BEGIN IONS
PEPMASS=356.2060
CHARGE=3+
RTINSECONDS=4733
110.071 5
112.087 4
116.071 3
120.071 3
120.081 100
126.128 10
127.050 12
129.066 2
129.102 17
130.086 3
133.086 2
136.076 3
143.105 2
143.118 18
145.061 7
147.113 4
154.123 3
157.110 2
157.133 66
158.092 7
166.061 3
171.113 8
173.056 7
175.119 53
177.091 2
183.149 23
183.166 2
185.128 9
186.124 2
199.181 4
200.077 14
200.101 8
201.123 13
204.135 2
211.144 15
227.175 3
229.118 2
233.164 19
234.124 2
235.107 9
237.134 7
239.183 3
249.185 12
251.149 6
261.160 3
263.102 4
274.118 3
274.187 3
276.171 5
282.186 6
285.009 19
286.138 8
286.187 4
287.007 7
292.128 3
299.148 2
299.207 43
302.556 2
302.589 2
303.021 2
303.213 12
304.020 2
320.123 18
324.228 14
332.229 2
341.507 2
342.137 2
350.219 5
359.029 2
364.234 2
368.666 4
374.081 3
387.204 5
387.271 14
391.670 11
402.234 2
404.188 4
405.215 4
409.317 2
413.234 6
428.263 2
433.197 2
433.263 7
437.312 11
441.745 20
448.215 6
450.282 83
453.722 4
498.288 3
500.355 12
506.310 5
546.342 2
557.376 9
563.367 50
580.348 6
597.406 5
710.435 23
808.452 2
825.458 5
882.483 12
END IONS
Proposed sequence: ALGDFIFKR
Match confidence: high, 99%
Close rivals: none close
Molecular formula: C51H79N13O12
Monoisotopic mass: 1065.5971 Da
Error: -0.9 ppm
Backbone bonds with an ion: 8 of 8
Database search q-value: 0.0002
Order taken from the database: none
Ions assigned: 112.087 is immonium R-NH3; 120.081 is immonium F; 143.118 is internal-LG-CO; 145.061 is internal-GD-CO; 157.110 is y1-H2O; 157.133 is a2; 158.092 is y1-NH3; 171.113 is internal-LG; 173.056 is internal-GD; 175.119 is y1; 185.128 is b2; 233.164 is internal-FI-CO; 235.107 is internal-DF-CO; 261.160 is internal-FI; 263.102 is internal-DF; 276.171 is internal-FK; 282.186 is y4^2+; 286.138 is internal-LGD; 286.187 is y2-NH3; 303.213 is y2; 320.123 is internal-GDF; 413.234 is y6^2+; 441.745 is y7^2+; 450.282 is y3; 498.288 is y8^2+; 546.342 is y4-NH3; 563.367 is y4; 710.435 is y5; 825.458 is y6; 882.483 is y7

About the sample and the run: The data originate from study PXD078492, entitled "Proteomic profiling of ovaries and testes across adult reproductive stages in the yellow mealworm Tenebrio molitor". The sample was prepared from Tenebrio molitor. Experimental condition: material: ovary; time: 1 days post-eclosion. Peptides were generated by digestion with trypsin. The mass spectrometer used was Q Exactive HF, with HCD as the fragmentation method.